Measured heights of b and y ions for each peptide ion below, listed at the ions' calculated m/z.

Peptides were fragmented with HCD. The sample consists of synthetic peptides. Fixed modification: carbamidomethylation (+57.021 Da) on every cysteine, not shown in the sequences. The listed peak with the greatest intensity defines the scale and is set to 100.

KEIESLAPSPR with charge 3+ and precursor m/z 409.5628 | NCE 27
productMz 456.257; height 100; id y4
productMz 228.632; height 38; id y4^2+
productMz 700.388; height 33; id b6
productMz 587.304; height 25; id b5
productMz 527.294; height 13; id y5
productMz 359.204; height 11; id y3
productMz 272.172; height 8; id y2
productMz 771.425; height 4; id b7
productMz 175.119; height 3; id y1
productMz 264.150; height 3; id y5^2+
productMz 371.229; height 3; id b3
productMz 500.271; height 3; id b4
productMz 258.145; height 1; id b2

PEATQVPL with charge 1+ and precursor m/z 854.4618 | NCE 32
productMz 527.246; height 100; id b5
productMz 298.140; height 68; id b3
productMz 626.314; height 63; id b6
productMz 227.103; height 36; id b2
productMz 399.187; height 26; id b4
productMz 229.155; height 16; id y2

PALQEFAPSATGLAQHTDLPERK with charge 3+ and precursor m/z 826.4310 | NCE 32
productMz 860.952; height 100; id y16^2+
productMz 169.097; height 45; id b2
productMz 896.471; height 45; id y17^2+
productMz 970.005; height 30; id y18^2+
productMz 642.393; height 28; id y5
productMz 1034.526; height 28; id y19^2+
productMz 282.181; height 25; id b3
productMz 995.527; height 23; id y8
productMz 529.309; height 20; id y4
productMz 539.282; height 20; id b5
productMz 757.388; height 19; id b7
productMz 1098.556; height 18; id y20^2+
productMz 410.240; height 16; id b4
productMz 858.468; height 15; id y7
productMz 686.351; height 11; id b6
productMz 1123.585; height 9; id y9
productMz 812.426; height 8; id y15^2+
productMz 1194.623; height 8; id y10
productMz 733.392; height 7; id y13^2+
productMz 1155.098; height 7; id y21^2+
productMz 1364.728; height 7; id y12
productMz 498.267; height 6; id y8^2+
productMz 1720.898; height 6; id y16
productMz 303.214; height 5; id y2
productMz 768.910; height 5; id y14^2+
productMz 147.113; height 4; id y1
productMz 682.868; height 4; id y12^2+
productMz 1190.616; height 4; id y22^2+
productMz 1465.776; height 4; id y13
productMz 1536.813; height 4; id y14
productMz 1623.845; height 3; id y15

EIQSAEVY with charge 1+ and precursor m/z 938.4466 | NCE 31
productMz 371.193; height 100; id b3
productMz 658.304; height 48; id b6
productMz 458.225; height 44; id b4
productMz 243.134; height 35; id b2
productMz 529.262; height 32; id b5
productMz 182.081; height 28; id y1
productMz 281.150; height 24; id y2

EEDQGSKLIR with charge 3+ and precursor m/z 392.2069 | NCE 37
productMz 401.287; height 100; id y3
productMz 175.119; height 57; id y1
productMz 288.203; height 53; id y2
productMz 673.436; height 53; id y6
productMz 529.382; height 26; id y4
productMz 616.414; height 17; id y5
productMz 337.221; height 12; id y6^2+
productMz 265.195; height 7; id y4^2+
productMz 308.711; height 7; id y5^2+
productMz 458.764; height 5; id y8^2+
productMz 801.494; height 3; id y7
productMz 916.521; height 1; id y8

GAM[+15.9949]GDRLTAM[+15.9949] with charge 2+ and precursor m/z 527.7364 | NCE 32
productMz 166.053; height 100; id y1
productMz 779.372; height 54; id y7
productMz 237.090; height 32; id y2
productMz 889.420; height 24; id b9
productMz 818.383; height 17; id b8
productMz 276.101; height 8; id b3
productMz 717.335; height 8; id b7
productMz 926.407; height 8; id y8
productMz 129.066; height 7; id b2
productMz 604.251; height 6; id b6
productMz 722.350; height 6; id y6
productMz 338.138; height 4; id y3
productMz 607.323; height 4; id y5
productMz 409.695; height 1; id b8^2+
productMz 451.222; height 1; id y4
productMz 499.226; height 1; id y9^2+

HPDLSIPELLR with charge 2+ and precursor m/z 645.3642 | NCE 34
productMz 1152.662; height 100; id y10
productMz 627.382; height 97; id y5
productMz 940.583; height 96; id y8
productMz 235.119; height 78; id b2
productMz 1055.609; height 78; id y9
productMz 827.499; height 51; id y7
productMz 175.119; height 31; id y1
productMz 401.287; height 18; id y3
productMz 740.466; height 18; id y6
productMz 576.835; height 10; id y10^2+
productMz 663.346; height 5; id b6
productMz 350.146; height 4; id b3
productMz 463.230; height 3; id b4
productMz 889.441; height 2; id b8
productMz 1002.525; height 2; id b9
productMz 445.224; height 1; id b8^2+
productMz 550.262; height 1; id b5
productMz 1115.609; height 1; id b10

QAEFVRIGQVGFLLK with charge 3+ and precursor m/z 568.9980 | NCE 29
productMz 615.390; height 100; id y11^2+
productMz 688.924; height 100; id y12^2+
productMz 753.446; height 95; id y13^2+
productMz 565.856; height 91; id y10^2+
productMz 577.371; height 45; id y5
productMz 147.113; height 41; id y1
productMz 788.964; height 32; id y14^2+
productMz 260.197; height 27; id y2
productMz 676.439; height 27; id y6
productMz 200.103; height 14; id b2
productMz 844.468; height 14; id b7
productMz 861.519; height 14; id y8
productMz 329.146; height 9; id b3
productMz 373.281; height 9; id y3
productMz 804.498; height 5; id y7

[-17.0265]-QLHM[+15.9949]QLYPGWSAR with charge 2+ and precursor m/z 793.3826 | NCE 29
productMz 673.342; height 100; id y6
productMz 836.405; height 44; id y7
productMz 362.182; height 41; id b3
productMz 750.360; height 30; id b6
productMz 637.276; height 26; id b5
productMz 1077.548; height 21; id y9
productMz 949.489; height 20; id y8
productMz 913.424; height 18; id b7
productMz 509.218; height 17; id b4
productMz 681.325; height 17; id y11^2+
productMz 333.188; height 10; id y3
productMz 1224.583; height 9; id y10
productMz 175.119; height 7; id y1
productMz 576.289; height 6; id y5
productMz 519.267; height 3; id y4
productMz 246.156; height 2; id y2

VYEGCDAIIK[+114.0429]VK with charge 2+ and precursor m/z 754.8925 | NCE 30
productMz 1117.603; height 100; id y9
productMz 263.139; height 74; id b2
productMz 1246.646; height 64; id y10
productMz 488.319; height 63; id y3
productMz 601.403; height 56; id y4
productMz 900.551; height 43; id y7
productMz 714.487; height 32; id y5
productMz 785.524; height 32; id y6
productMz 705.358; height 30; id y11^2+
productMz 147.113; height 29; id y1
productMz 1060.582; height 24; id y8
productMz 246.181; height 19; id y2
productMz 392.182; height 13; id b3
productMz 623.827; height 12; id y10^2+